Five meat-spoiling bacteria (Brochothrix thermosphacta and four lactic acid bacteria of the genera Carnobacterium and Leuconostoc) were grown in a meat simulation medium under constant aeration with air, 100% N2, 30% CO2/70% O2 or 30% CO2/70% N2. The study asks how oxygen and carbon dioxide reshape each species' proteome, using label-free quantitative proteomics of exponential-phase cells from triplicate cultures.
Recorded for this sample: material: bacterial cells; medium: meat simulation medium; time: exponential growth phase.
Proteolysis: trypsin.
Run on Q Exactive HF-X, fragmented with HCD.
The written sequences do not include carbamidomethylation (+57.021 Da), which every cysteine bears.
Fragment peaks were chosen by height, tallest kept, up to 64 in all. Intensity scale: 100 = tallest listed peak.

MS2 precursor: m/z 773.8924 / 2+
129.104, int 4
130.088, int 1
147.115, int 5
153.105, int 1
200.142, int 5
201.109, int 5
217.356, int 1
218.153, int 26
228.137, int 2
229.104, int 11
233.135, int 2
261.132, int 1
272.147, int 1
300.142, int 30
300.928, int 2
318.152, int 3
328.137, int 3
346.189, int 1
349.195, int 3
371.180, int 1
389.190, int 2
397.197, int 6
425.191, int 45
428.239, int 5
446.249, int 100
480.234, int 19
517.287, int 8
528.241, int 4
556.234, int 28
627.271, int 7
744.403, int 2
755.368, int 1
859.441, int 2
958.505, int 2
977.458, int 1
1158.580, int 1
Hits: {"M[+15.9949]LQEAVDGLIDNGR": 0.90}
Molecular formula: C63H107N19O24S; Calculated mass: 1545.7457 Da; Precursor mass error: +15.9 ppm; Matched intensity: 4%; Bond coverage: 6 of 13; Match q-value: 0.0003; Order not fixed by the main ion series: M1-L2, E4-A5, G8-D11, N12-R14
Peak annotations: 233.14: a2 | 261.13: b2 | 346.19: y3 | 371.18: b3-H2O | 389.19: b3 | 744.40: y7 | 859.44: y8 | 958.51: y9 | 1158.58: y11